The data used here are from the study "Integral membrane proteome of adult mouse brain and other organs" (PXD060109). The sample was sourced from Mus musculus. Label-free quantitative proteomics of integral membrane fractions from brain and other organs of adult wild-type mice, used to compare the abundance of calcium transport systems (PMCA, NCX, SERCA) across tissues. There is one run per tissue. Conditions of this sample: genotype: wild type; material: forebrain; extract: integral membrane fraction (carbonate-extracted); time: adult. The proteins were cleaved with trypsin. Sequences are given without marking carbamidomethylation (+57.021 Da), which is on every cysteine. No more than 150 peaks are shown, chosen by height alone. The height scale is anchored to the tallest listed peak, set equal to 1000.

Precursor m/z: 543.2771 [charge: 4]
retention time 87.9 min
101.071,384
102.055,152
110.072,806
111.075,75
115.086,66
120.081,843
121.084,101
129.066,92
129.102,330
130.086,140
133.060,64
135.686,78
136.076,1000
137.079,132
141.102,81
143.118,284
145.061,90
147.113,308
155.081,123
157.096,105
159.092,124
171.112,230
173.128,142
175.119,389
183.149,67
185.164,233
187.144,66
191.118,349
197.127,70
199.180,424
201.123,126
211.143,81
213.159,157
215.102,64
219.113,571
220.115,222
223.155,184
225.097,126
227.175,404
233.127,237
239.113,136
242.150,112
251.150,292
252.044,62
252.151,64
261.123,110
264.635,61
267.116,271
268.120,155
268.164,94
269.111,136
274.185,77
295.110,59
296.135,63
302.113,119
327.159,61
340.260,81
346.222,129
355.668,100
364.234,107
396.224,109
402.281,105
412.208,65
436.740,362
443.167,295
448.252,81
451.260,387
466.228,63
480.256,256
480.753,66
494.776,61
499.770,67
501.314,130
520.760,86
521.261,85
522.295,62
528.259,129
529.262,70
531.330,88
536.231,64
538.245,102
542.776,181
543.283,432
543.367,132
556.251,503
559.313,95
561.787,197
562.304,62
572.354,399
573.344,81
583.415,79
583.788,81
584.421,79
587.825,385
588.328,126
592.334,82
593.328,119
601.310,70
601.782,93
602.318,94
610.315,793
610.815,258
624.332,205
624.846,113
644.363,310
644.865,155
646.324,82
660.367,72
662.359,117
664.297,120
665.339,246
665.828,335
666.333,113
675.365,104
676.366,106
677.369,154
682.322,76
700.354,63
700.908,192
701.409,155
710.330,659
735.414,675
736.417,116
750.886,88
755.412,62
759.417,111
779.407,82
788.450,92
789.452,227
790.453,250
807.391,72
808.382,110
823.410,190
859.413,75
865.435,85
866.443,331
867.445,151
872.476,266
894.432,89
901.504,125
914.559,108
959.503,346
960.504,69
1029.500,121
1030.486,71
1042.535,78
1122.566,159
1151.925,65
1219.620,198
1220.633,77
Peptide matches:
- THGM(ox)LPGLQPYSHYALNVR, 0.99
Modifications: oxidation on M4
Elemental formula: C97H148N28O27S
Error: +0.2 ppm
Bond coverage: 16 of 18
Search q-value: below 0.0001
From protein: Neuronal cell adhesion molecule (Nrcam, Q810U4)
Taxon: Mus musculus
Precursor neutral mass: 2169.079 Da
Order not fixed by the main ion series: T1-H2, L16-N17
Annotation: 101.071 (imm(Q)), 110.072 (imm(H)), 111.075 (imm(H) isotope), 136.076 (imm(Y)), 137.079 (imm(Y) isotope), 175.119 (y1), 239.113 (b2), 268.164 (internal-LPG), 274.185 (y2), 296.135 (b3), 327.159 (b6^2+), 355.668 (b7^2+), 396.224 (internal-PGLQ), 412.208 (b8^2+), 436.740 (y7^2+), 443.167 (b4), 480.256 (y8^2+), 480.753 (y8^2+ isotope), 501.314 (y4), 528.259 (a5), 529.262 (a5 isotope), 538.245 (b5-18), 556.251 (b5), 561.787 (y9^2+), 572.354 (y5), 601.310 (y10-18^2+), 610.315 (y10^2+), 610.815 (y10^2+ isotope), 665.339 (y11-18^2+), 665.828 (y11-17^2+), 666.333 (y11-17^2+ isotope), 710.330 (b7), 735.414 (y6), 736.417 (y6 isotope), 750.886 (y13-17^2+), 759.417 (b8-64), 823.410 (b8), 872.476 (y7), 959.503 (y8), 960.504 (y8 isotope), 1122.566 (y9), 1219.620 (y10), 1220.633 (y10 isotope)